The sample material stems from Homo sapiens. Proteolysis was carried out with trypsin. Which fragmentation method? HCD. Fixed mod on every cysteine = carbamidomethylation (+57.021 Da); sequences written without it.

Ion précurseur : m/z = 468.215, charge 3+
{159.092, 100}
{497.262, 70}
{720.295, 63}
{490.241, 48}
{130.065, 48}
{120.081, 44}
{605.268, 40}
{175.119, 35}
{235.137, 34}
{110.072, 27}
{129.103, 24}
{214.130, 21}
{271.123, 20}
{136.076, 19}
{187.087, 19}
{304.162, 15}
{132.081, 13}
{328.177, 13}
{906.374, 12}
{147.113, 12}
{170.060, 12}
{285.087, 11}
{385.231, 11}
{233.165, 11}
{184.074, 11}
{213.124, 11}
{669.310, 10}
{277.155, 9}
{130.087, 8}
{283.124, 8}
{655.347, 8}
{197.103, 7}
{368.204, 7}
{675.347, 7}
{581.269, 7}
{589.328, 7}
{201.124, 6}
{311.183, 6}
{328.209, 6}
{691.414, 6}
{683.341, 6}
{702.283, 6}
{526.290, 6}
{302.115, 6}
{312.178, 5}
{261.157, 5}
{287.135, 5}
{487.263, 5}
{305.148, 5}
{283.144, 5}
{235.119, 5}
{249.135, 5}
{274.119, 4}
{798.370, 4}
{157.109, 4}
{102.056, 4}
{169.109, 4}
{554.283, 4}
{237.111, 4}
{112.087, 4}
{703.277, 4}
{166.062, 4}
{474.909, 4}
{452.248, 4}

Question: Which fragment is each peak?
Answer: 175.12 y1 +R; 304.16 y2 +E; 490.24 y3 +W; 605.27 y4 +D; 720.30 y5 +D; 906.37 y6 +W; 214.13 b2 +RG; 311.18 b3 +P; 497.26 b4 +W; 249.14 b4²⁺; 683.34 b5 +W; 798.37 b6 +D; 157.11 y1-H2O; 287.14 y2-NH3; 237.11 y3-NH3²⁺; 702.28 y5-H2O; 197.10 b2-NH3; 655.35 a5; 274.12 WD-CO internal; 302.12 WD internal; 102.06 imm E; 112.09 imm R-NH3; 159.09 imm W

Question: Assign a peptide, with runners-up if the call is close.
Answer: RGPWWDDWER
Confidence: 99%
Competing matches: none found